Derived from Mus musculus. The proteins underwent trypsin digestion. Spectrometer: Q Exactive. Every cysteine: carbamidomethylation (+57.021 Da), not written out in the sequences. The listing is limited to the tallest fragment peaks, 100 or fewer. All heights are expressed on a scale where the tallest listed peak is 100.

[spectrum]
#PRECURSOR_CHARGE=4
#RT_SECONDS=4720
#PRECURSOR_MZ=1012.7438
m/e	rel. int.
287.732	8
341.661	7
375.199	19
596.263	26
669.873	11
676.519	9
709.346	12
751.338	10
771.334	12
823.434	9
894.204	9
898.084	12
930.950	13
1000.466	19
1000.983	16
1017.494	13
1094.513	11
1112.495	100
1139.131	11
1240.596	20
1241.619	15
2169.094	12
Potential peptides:
1) (+42.01)-STVHEILCKLSLEGDHSTPPSAYGSVKPYTNFDAER (prob. 60%)
Neutral mass: 4046.946 Da
Labelled peaks: 375.199 y3, 596.263 b5, 709.346 b6, 751.338 y6, 1112.495 y9, 1240.596 y10